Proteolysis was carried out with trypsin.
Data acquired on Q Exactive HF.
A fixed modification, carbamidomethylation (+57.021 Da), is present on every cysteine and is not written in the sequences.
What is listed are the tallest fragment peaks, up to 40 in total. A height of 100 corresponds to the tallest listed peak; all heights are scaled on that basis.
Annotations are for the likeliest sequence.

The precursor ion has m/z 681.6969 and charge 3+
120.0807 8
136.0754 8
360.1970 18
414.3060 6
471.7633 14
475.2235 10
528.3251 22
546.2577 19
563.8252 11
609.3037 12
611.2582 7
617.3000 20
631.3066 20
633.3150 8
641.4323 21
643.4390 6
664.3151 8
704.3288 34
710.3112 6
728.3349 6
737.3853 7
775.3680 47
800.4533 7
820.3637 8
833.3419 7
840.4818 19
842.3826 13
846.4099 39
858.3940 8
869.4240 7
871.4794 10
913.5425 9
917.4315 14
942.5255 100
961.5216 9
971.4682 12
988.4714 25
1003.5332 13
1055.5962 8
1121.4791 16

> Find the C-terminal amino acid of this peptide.
Arginine, i.e. R.

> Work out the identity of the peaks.
y4 = 360.20; y5 = 475.22; y6 = 546.26; y7 = 617.30; y8 = 704.33; y9 = 775.37; y10 = 846.41; y11 = 917.43; y12 = 988.47; b8 = 800.45; b9 = 871.48; b10 = 942.53; b10^2+ = 471.76; b11 = 1055.60; b12^2+ = 563.83; y12-17 = 971.47

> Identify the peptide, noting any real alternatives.
KDVATLTAAAIAAAASAAN[+0.9840]GGAR [high]

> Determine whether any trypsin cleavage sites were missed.
1 (after K1).

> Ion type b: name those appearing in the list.
b8, b9, b10, b11 and b12.

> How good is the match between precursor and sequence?
The error is -3.3 ppm, given a calculated m/z of 681.6992.